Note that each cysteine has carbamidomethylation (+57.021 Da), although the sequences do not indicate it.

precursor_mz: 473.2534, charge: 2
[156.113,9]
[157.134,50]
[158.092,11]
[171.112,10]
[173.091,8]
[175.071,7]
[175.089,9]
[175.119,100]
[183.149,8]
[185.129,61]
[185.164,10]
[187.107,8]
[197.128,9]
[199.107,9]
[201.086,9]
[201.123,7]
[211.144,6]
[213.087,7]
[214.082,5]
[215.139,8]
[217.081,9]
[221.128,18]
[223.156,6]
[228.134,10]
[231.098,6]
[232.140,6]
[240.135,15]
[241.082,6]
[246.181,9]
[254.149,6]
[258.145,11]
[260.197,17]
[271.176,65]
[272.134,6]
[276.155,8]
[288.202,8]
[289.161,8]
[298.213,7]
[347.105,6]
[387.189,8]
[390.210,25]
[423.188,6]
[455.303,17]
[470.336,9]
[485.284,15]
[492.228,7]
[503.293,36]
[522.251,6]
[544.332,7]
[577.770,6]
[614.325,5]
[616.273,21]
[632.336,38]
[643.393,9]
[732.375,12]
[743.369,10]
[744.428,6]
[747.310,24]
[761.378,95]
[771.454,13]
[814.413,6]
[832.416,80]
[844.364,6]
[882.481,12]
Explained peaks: 157.134 [a2]; 158.092 [y1-NH3]; 173.091 [int(AE-CO)]; 175.119 [y1]; 185.129 [b2]; 197.128 [int(LT-H2O)]; 201.086 [int(AE)]; 215.139 [int(LT)]; 272.134 [y2-NH3]; 289.161 [y2]; 390.210 [y3]; 485.284 [y4-H2O]; 503.293 [y4]; 614.325 [y5-H2O]; 632.336 [y5]; 743.369 [y6-H2O]; 761.378 [y6]; 814.413 [y7-H2O]; 832.416 [y7]
Rank 1: IAEELTNR
Certainty: 99%
Also possible: none found
Molecular formula: C39H68N12O15
Theoretical neutral mass: 944.4927 Da
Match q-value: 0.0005
Protein match: HDOD domain-containing protein (aq_478, O66775)
Position in protein: 298-305
Measured neutral mass: 944.492 Da
Termini: one end was not made by the enzyme

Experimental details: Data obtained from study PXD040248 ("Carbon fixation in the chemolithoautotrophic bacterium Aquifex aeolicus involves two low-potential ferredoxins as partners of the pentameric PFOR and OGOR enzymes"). The analysed material came from Aquifex aeolicus. Conditions of this sample: strain: VF5; material: cells; medium: SME mineral medium with thiosulfate under H2/CO2; time: late exponential phase; extract: total protein extract (5% SDS), S-Trap digestion. The digest was prepared with trypsin. Run on Q Exactive, fragmented with HCD.